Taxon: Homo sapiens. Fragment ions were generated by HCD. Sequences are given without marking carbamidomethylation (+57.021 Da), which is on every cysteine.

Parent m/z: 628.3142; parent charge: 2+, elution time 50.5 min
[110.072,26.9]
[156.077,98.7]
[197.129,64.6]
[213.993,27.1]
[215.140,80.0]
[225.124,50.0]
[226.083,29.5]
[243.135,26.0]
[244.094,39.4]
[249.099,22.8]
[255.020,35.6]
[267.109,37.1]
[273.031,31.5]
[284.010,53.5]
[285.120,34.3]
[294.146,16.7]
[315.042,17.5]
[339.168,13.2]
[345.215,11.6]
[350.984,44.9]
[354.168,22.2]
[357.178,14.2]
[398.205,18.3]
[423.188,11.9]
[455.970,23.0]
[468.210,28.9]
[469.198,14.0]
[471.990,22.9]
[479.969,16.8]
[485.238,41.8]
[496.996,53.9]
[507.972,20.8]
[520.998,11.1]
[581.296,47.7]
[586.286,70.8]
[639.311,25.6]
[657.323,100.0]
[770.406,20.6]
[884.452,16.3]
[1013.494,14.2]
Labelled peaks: 156.077 (y1+), 285.120 (y2+), 398.205 (y3+), 485.238 (y4+), 586.286 (y5+), 657.323 (y6+), 770.406 (y7+), 884.452 (y8+), 1013.494 (y9+), 243.135 (b2+), 267.109 (y2-H2O+), 639.311 (y6-H2O+), 225.124 (b2-H2O+), 354.168 (b3-H2O+), 468.210 (b4-H2O+), 469.198 (b4-NH3+), 581.296 (b5-H2O+), 215.140 (a2+), 226.083 (int(EN-H2O)), 244.094 (int(EN)), 339.168 (int(LEN-H2O)), 357.178 (int(LEN)), 110.072 (H immonium)
Interpretation: ELENLATSLEH
P(correct): 99%
Could also be: none in contention
Modifications: none
Calculated monoisotopic mass: 1254.6092 Da
Explained intensity: 64%
Bonds covered: 9 of 10
Protein: KIF-binding protein (KIFBP, Q96EK5)
Protein positions: 565-575
Taxon: Homo sapiens
Order taken from the database: E1-L2